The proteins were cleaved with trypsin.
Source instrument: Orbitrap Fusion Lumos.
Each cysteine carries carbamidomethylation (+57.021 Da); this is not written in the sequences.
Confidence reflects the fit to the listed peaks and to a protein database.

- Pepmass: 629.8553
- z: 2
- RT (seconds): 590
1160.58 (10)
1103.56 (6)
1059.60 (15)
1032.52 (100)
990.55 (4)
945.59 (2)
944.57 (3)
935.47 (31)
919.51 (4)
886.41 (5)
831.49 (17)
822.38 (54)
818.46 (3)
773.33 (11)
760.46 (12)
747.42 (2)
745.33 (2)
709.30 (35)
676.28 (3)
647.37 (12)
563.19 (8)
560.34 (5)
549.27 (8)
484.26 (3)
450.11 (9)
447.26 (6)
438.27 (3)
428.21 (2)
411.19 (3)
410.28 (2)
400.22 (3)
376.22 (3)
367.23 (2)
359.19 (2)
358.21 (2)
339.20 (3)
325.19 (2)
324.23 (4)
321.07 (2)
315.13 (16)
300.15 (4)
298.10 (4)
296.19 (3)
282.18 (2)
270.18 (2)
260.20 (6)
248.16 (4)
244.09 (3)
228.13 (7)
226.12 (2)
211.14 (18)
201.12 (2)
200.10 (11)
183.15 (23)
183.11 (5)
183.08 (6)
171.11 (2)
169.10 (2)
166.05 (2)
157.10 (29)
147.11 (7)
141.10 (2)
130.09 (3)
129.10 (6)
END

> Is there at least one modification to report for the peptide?
The answer is no.

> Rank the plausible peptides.
AQDLALSLAQTK
Estimated confidence: secure, 99%

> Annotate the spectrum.
129.10,y1-H2O
130.09,y1-NH3
147.11,y1
183.08,b2-NH3
200.10,b2
248.16,y2
298.10,b3-NH3
300.15,internal DLA
315.13,b3
358.21,y3-H2O
359.19,y3-NH3
376.22,y3
400.22,a4
411.19,b4-NH3
428.21,b4
447.26,y4
560.34,y5
647.37,y6
760.46,y7
831.49,y8
944.57,y9
1059.60,y10

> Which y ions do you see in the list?
y1, y2, y3, y4, y5, y6, y7, y8, y9 and y10.

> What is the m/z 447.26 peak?
m/z: 447.26 | Ion: y4 | Description: the last 4 residues (AQTK), charge 1+

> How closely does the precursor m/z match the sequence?
The theoretical value, m/z 629.8537, yields a relative error of +2.5 ppm.